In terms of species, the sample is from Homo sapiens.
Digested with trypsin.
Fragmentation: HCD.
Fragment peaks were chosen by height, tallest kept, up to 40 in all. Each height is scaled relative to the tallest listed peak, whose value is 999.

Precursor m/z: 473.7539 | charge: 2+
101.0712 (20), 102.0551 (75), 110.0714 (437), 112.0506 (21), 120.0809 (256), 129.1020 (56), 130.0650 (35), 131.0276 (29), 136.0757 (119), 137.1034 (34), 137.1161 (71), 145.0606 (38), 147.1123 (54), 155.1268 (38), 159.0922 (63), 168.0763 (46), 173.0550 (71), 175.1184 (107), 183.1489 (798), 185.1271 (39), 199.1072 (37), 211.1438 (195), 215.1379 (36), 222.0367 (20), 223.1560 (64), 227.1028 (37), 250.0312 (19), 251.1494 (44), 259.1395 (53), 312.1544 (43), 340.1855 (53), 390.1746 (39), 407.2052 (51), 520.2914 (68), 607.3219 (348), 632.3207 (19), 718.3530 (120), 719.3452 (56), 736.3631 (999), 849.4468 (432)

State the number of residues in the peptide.
Residue count: 8.

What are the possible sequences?
PIESLMTR
Posterior probability: 99%
Could also be: none

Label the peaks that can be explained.
y1 +R (175.12), y3 +MT (407.21), y4 +L (520.29), y5 +S (607.32), y6 +E (736.36), y7 +I (849.45), b2 +PI (211.14), b3 +E (340.19), y2-NH3 (259.14), y6-H2O (718.35), a2 (183.15), Imm-E (102.06)

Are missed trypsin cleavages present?
Count: 0.

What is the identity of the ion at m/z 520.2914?
m/z 520.2914, ion y4, the last 4 residues (LMTR), charge 1+.

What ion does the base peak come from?
The peak at m/z 736.3631 is assigned to y6, which represents the last 6 residues (ESLMTR), charge 1+.